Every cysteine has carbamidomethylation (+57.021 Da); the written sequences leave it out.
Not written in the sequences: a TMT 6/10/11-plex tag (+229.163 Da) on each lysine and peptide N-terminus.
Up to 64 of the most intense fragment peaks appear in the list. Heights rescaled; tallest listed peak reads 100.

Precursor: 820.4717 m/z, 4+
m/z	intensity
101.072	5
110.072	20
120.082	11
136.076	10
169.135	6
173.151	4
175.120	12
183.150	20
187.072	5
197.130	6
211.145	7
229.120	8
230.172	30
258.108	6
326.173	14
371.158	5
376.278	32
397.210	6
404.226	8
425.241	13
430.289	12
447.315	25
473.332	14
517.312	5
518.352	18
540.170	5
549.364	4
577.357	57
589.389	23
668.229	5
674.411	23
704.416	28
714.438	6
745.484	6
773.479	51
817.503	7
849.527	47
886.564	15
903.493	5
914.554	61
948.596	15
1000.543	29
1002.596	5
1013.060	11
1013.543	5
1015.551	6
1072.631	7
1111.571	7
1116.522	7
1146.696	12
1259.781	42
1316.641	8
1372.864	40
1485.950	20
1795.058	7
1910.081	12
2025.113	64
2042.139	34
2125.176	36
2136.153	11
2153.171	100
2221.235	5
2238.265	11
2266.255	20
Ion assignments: 376.278 y1+; 447.315 y2+; 518.352 y3+; 589.389 y4+; 704.416 y5+; 817.503 y6+; 914.554 y7+; 849.527 b3+; 948.596 b4+; 1146.696 b6+; 1259.781 b7+; 1372.864 b8+; 1485.950 b9+; 1795.058 b12+; 1910.081 b13+; 2025.113 b14+; 1013.060 b14++; 2153.171 b15+; 2266.255 b16+; 430.289 y2-NH3+; 2136.153 b15-NH3+; 2125.176 a15+; 2238.265 a16+; 169.135 int(VP-CO); 183.150 int(PI-CO); 187.072 int(DA); 197.130 int(VP); 211.145 int(PI); 229.120 int(ID); 258.108 int(DAA); 326.173 int(PID); 397.210 int(PIDA); 425.241 int(VPID); 101.072 immonium Q; 110.072 immonium H; 120.082 immonium F; 230.172 intact tag
Proposed peptide: KFDVPTLILHGDDDQIVPIDAAAK
P(correct): 0.99
Calculated monoisotopic mass: 3277.8531 Da; Share of listed intensity explained: 70%; Order taken from the database: K1-D3, P5-T6, H10-D12

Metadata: This one is from Cupriavidus necator H16. Experimental condition: strain: H16; material: cells. Digested with trypsin. The spectra were recorded on Q Exactive. Fragments with a clear isotope pattern were recalculated as singly charged ions.